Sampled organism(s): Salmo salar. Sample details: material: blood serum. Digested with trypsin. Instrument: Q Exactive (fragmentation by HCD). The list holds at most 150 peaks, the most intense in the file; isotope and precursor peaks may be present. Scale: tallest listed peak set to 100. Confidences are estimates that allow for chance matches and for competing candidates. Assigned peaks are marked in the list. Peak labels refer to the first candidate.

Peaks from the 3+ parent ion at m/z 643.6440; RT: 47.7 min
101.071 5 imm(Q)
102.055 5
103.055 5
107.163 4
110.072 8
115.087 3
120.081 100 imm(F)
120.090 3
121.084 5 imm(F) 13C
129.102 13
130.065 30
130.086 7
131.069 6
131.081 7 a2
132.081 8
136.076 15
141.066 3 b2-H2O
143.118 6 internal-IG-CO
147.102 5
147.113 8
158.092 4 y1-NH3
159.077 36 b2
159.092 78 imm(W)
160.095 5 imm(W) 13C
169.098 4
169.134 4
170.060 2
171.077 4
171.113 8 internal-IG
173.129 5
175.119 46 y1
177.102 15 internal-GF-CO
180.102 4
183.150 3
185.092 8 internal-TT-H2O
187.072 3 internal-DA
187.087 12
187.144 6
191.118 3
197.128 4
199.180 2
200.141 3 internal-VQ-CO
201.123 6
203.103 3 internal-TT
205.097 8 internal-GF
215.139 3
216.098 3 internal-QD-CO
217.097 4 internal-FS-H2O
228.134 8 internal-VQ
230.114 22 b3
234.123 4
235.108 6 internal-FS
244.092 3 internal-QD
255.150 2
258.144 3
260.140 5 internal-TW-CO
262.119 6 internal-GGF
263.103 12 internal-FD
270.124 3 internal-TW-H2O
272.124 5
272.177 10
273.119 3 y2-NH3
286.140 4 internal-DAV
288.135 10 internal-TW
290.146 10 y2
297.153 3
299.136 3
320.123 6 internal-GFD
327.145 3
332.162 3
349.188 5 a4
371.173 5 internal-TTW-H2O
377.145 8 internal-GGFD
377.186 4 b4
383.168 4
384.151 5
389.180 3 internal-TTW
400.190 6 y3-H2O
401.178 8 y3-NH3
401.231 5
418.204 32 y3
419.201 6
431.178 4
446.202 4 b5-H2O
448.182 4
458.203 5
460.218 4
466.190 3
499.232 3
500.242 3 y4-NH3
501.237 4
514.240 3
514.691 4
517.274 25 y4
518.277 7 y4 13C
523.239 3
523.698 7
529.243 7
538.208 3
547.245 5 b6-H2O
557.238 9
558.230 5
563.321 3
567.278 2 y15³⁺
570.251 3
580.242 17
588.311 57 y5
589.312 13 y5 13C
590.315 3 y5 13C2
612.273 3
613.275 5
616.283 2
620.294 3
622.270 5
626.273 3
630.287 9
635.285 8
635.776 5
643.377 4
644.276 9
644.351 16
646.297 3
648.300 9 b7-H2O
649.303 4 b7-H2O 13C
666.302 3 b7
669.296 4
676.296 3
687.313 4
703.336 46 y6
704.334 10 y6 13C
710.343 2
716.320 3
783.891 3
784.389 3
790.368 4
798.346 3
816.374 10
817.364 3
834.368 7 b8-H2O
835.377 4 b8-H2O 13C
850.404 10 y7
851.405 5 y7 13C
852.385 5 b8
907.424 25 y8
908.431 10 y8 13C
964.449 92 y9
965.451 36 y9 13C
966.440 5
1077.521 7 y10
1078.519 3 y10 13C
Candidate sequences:
1. TGAFSTTWIGGFDAVQDR 99%
Modifications: none
Precursor error: +1.9 ppm
Explained intensity: 67%
Taxon: Salmo salar
Neutral mass: 1927.910 Da
Order not shown by the fragments: T1-G2, S5-T7